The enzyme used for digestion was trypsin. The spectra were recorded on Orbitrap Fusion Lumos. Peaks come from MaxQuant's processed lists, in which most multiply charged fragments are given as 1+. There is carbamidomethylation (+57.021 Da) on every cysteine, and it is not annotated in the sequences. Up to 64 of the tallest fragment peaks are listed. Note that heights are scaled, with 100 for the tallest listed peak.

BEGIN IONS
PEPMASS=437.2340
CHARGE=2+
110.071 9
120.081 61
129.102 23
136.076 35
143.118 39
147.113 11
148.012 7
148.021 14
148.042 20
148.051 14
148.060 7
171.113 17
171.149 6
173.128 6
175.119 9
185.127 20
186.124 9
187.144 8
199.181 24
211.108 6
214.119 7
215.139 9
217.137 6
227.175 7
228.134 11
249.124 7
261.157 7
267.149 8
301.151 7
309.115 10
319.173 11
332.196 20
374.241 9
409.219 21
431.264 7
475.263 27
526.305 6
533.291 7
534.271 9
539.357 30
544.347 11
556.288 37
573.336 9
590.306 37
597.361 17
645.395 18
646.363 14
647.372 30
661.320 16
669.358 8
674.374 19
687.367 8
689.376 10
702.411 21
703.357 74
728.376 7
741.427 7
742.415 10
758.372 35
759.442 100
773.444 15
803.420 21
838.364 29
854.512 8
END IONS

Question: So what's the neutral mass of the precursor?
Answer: 872.453 Da [(m/z − 1.00728) × 2].

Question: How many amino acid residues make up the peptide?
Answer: Peptide length = 7 residues.

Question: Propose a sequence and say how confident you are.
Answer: GIFFSHR(+10)
Reliability: high, 95%
Next best: none

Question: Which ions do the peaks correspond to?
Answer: {"703.357": "y5", "120.081": "imm. F", "143.118": "a2", "556.288": "y4", "409.219": "y3", "185.127": "y1", "171.113": "b2", "534.271": "b5-H2O", "110.071": "imm. H"}